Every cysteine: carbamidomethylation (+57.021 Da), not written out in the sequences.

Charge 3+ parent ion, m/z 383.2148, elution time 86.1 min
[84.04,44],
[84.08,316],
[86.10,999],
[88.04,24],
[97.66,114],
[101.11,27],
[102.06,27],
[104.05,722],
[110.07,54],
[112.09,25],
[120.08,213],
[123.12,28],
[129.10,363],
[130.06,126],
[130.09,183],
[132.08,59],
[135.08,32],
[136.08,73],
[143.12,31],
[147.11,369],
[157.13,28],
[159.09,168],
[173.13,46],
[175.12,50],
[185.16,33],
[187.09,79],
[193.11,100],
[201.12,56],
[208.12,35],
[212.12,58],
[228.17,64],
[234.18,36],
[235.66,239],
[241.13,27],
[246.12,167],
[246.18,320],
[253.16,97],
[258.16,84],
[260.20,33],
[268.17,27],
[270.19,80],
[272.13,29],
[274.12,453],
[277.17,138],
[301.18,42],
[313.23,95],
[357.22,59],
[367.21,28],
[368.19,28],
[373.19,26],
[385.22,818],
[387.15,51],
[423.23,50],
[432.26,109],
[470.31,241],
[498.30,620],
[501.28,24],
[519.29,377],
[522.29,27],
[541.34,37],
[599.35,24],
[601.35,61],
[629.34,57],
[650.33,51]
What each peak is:
84.08 → immonium K-NH3
86.10 → immonium L/I
88.04 → immonium D
101.11 → immonium K
104.05 → immonium M
112.09 → immonium R-NH3
129.10 → y1-H2O
130.09 → y1-NH3
147.11 → y1
159.09 → immonium W
193.11 → b3(2+)
208.12 → y3-NH3(2+)
228.17 → y2-H2O
246.12 → internal SW-CO
246.18 → y2
253.16 → b2-NH3
270.19 → b2
272.13 → internal RD
274.12 → internal SW
357.22 → a3
367.21 → b3-H2O
368.19 → b3-NH3
373.19 → internal SWV
385.22 → b3
432.26 → y3
470.31 → a4
498.30 → b4
501.28 → y4-H2O
519.29 → y4
601.35 → a5
629.34 → b5
650.33 → y5
Proposed peptide: LRDLMSWVK (confidence 99%)
Elemental formula: C52H86N14O13S; Monoisotopic mass: 1146.6219 Da; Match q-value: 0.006

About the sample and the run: Sample conditions: organism: Homo sapiens; material: dental calculus (archaeological). Digested with trypsin. MS/MS on Q Exactive Plus, fragmentation by HCD.